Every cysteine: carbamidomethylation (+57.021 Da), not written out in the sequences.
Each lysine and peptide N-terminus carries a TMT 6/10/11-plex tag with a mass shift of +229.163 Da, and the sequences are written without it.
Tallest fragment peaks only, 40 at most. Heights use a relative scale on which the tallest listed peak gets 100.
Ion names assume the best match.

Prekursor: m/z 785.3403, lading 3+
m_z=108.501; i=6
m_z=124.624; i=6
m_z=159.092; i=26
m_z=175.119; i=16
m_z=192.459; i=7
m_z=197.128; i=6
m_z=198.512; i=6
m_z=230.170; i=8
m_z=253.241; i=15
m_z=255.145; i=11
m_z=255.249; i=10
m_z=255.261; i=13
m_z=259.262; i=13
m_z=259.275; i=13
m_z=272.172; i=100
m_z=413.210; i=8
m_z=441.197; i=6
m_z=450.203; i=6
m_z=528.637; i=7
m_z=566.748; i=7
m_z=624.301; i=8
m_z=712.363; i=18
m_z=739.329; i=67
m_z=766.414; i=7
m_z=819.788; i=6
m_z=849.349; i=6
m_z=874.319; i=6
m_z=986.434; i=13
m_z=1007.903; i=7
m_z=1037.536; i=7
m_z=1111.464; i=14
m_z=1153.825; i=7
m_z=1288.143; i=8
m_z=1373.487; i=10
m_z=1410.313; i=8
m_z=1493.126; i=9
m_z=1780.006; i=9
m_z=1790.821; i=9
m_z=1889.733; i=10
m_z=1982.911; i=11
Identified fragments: {"159.09": "W immonium", "175.12": "y1", "197.13": "internal PV", "230.17": "whole tag", "255.15": "y2-NH3", "272.17": "y2", "441.20": "internal PVED", "624.30": "b3", "712.36": "y6", "739.33": "b4", "986.43": "y8", "1111.46": "b7"}
Ranked matches:
1. FCSDWADEQNCPVEDPR: 90%
Calculated mass: 2352.9942 Da | Mass error: +2.1 ppm | Intensity explained: 55% | Bond coverage: 7 of 16 | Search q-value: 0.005 | Source protein: CD109 antigen (MGAL_10B009140, A0A8B6GYA0) | Protein positions: 717-733 | Organism: Mytilus galloprovincialis | Measured neutral mass: 2352.999 Da

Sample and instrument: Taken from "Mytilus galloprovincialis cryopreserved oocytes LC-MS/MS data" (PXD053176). This sample is of Mytilus galloprovincialis origin. The sample: material: oocytes; multiplexed conditions: seawater control, DMSO 1.5 M, ethylene glycol 1.5 M, each cryoprotectant with flash freezing or monitored slow freezing; fraction: 2. Proteins were digested with trypsin. Acquired on LTQ Orbitrap Elite.